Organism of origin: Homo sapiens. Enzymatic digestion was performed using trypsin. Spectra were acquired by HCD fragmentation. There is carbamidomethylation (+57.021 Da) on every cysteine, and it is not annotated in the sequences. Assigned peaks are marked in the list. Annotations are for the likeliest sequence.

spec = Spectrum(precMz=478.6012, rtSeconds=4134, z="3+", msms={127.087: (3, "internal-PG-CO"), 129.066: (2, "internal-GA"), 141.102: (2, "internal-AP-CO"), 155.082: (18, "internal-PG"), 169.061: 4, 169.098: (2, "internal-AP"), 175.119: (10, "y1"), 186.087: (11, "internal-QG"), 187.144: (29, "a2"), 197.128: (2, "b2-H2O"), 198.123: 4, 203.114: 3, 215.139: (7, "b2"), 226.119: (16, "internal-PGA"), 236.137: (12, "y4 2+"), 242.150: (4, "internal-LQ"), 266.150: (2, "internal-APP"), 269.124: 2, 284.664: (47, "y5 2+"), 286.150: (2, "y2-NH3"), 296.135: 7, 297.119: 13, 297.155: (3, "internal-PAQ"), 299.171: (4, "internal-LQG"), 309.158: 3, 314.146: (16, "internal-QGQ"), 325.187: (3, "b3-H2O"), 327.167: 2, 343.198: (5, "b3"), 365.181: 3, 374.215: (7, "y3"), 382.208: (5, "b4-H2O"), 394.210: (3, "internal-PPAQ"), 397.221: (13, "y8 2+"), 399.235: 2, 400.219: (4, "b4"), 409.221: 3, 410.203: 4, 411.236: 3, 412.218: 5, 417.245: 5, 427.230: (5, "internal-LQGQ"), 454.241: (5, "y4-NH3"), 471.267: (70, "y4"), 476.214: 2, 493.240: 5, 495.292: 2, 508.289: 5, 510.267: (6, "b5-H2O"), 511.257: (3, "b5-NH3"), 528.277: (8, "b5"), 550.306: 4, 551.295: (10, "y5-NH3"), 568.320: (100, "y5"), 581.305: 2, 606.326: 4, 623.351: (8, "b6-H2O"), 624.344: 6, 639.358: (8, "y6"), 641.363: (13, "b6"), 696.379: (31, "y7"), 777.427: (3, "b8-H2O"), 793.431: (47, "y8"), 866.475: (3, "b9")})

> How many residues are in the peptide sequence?
14 amino acid residues.

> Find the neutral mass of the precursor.
Taking the proton mass 1.00728 off the m/z and then multiplying by 3 gives 1432.782 Da.

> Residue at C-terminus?
That is arginine (R).

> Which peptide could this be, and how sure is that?
TLQGQLPGAPPAQR (99%)

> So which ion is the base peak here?
m/z 568.320 represents y5, namely the last 5 residues (PPAQR), charge 1+.

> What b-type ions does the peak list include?
b2, b3, b4, b5, b6 and b9.